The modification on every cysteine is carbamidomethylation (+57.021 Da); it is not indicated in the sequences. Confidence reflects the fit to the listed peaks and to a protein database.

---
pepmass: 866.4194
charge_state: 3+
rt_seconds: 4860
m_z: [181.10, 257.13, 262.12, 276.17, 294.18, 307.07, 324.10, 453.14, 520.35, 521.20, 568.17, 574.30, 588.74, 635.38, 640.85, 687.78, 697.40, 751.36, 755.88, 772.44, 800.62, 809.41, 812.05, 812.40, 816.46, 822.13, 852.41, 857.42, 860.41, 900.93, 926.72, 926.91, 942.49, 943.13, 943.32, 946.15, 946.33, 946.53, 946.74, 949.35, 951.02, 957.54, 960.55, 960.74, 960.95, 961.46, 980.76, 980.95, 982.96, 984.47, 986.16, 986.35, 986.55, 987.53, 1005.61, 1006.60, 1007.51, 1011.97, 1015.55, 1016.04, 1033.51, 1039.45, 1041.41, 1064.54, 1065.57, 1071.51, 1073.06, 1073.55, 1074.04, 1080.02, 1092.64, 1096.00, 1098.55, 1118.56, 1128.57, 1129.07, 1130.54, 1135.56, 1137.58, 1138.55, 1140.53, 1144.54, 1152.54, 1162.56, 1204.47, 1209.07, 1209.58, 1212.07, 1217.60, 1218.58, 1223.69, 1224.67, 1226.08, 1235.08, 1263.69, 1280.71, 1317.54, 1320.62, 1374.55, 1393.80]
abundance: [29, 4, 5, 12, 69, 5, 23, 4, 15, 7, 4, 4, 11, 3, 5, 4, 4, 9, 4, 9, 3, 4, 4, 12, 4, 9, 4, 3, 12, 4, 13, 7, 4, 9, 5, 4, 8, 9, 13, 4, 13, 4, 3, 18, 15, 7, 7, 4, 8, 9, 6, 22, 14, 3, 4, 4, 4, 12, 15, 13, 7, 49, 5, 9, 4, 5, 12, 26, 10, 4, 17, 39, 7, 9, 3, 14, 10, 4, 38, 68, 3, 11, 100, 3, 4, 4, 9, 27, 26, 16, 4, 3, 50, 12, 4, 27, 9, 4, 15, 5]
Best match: YCEDESRTYLGMSTLRDLIFK - 0.99
Mods: only the fixed ones; Formula: C113H177N29O37S2; Calculated monoisotopic mass: 2596.2302 Da; Error: +2.4 ppm; Organism: Homo sapiens; Precursor neutral mass: 2596.236 Da; Order taken from the database: S6-T8, T14-R16
Peaks accounted for: 276.17 -> y2-H2O | 294.18 -> y2 | 324.10 -> b2 | 453.14 -> b3 | 520.35 -> y4 | 521.20 -> b8 2+ | 568.17 -> b4 | 635.38 -> y5 | 640.85 -> y11 2+ | 687.78 -> b11 2+ | 697.40 -> y12 2+ | 860.41 -> precursor-H2O 3+ | 951.02 -> y16 2+ | 1005.61 -> y8 | 1006.60 -> y8 iso1 | 1015.55 -> y17 2+ | 1039.45 -> b17 2+ | 1041.41 -> b8 | 1064.54 -> y18-NH3 2+ | 1073.06 -> y18 2+ | 1073.55 -> y18 2+ iso1 | 1092.64 -> y9 | 1096.00 -> b18 2+ | 1128.57 -> y19-H2O 2+ | 1129.07 -> y19-NH3 2+ | 1137.58 -> y19 2+ | 1152.54 -> b19 2+ | 1204.47 -> b9 | 1209.07 -> y20-NH3 2+ | 1209.58 -> y20-NH3 2+ iso1 | 1217.60 -> y20 2+ | 1223.69 -> y10 | 1226.08 -> b20 2+ | 1263.69 -> y11-NH3 | 1280.71 -> y11 | 1317.54 -> b10 | 1393.80 -> y12

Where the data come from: Derived from Homo sapiens. The sample: strain: U2OS; treatment: hydroxyurea; time: 24 h; extract: His10-SUMO-2 conjugate purification (denaturing). Digestion of the proteins employed trypsin. The data were collected using HCD fragmentation.